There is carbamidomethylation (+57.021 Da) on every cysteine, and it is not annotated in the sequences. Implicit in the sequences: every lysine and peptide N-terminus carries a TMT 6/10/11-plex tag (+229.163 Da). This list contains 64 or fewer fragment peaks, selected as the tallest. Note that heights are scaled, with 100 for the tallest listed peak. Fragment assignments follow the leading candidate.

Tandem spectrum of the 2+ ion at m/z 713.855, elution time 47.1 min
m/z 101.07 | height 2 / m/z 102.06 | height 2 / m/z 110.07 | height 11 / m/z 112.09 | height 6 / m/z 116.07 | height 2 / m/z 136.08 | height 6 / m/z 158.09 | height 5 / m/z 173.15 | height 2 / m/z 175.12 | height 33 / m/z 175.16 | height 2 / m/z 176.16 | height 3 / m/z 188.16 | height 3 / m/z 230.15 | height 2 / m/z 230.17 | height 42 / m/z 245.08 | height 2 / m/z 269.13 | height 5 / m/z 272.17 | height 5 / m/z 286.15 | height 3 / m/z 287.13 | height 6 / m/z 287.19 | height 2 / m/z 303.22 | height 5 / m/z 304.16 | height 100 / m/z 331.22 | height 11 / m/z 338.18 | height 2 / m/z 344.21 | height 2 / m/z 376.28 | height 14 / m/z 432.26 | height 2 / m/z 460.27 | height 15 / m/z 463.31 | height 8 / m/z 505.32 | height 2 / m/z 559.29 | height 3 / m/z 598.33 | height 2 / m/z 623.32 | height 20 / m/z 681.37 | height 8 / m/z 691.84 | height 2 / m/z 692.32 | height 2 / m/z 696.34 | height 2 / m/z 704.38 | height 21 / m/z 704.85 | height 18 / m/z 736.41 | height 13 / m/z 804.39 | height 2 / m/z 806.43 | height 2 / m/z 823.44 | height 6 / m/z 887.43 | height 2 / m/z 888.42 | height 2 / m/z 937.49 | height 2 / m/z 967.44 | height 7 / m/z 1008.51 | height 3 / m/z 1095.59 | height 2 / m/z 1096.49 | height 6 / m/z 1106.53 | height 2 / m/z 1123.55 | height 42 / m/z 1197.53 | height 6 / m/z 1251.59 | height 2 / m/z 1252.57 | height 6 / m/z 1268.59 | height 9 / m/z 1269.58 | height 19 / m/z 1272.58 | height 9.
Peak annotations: imm E = 102.06; imm R-17 = 112.09; imm Y = 136.08; y1-17 = 158.09; y1 = 175.12; intact tag = 230.17; internal-DE = 245.08; y2-18 = 286.15; y2-17 = 287.13; a1 = 303.22; y2 = 304.16; b1 = 331.22; a2 = 432.26; b2 = 460.27; b3 = 623.32; p-18^2+ = 704.85; b4 = 736.41; y7 = 804.39; b5 = 823.44; b6 = 937.49; y8 = 967.44; b7 = 1008.51; y9 = 1096.49; b8-17 = 1106.53; b8 = 1123.55
Rank 1: TEYLSNADER
How sure: 99%
Other possibilities: none
Formula: C57[13C]4H96N15[15N]O23
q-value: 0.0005
From protein: Cytoplasmic dynein 1 heavy chain 1 (Dync1h1, Q9JHU4)
Measured neutral mass: 1425.695 Da
Order not fixed by the main ion series: none

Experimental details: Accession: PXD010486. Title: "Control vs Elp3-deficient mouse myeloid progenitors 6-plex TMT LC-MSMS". Species: Mus musculus. Experimental condition: material: bone marrow myeloid progenitor cells (Lineage- Sca1- Kit+); genotypes mixed: control (Elp3 floxed) and Elp3-deficient (Elp3 floxed vav-iCre), 3 each. Digest: trypsin. Tandem mass spectra were obtained on Q Exactive.